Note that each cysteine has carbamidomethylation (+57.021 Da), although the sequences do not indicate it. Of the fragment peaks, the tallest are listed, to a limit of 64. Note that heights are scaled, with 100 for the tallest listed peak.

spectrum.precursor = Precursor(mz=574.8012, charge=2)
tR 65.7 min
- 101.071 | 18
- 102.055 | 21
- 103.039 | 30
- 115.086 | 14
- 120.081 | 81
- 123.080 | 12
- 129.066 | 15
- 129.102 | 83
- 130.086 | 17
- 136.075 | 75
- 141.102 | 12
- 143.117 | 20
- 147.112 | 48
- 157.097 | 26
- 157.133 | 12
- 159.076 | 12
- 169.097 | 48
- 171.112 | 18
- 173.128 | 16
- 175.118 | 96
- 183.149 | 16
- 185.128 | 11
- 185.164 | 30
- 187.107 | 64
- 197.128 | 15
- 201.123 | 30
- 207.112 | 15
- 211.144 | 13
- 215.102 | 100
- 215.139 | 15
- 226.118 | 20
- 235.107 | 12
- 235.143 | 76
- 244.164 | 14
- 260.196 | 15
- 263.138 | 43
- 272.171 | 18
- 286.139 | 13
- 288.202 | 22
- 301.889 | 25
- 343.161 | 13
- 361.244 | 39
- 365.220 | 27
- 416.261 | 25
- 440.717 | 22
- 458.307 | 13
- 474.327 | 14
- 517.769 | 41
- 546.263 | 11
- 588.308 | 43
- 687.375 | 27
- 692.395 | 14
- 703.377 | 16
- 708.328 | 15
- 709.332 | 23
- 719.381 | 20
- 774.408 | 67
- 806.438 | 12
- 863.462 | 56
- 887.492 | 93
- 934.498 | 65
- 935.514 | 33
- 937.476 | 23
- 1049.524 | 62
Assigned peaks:
- 129.10: y_1-H2O+
- 130.09: y_1-NH3+
- 147.11: y_1+
- 187.11: a_2+
- 215.10: b_2+
- 260.20: y_2+
- 286.14: b_3+
- 343.16: b_4+
- 361.24: y_3+
- 474.33: y_4+
- 692.40: y_5+
- 806.44: y_6+
- 863.46: y_7+
- 934.50: y_8+
- 1049.52: y_9+
Rank 1: VDAGNW(+31.99)ITIK 0.90
Modifications: dioxidation on W6 | Calculated monoisotopic mass: 1147.5873 Da | Precursor mass error: +0.4 ppm | Intensity explained: 30% | Observed mass: 1147.588 Da | Order not fixed by the main ion series: none

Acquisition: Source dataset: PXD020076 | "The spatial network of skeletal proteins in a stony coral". Sample species: Stylophora pistillata. Conditions of this sample: material: skeleton (cleaned skeletal powder); treatment: BS3 cross-linking; extract: EDTA-insoluble skeletal organic matrix. The peptides result from digestion with trypsin. For these measurements the instrument was Q Exactive HF.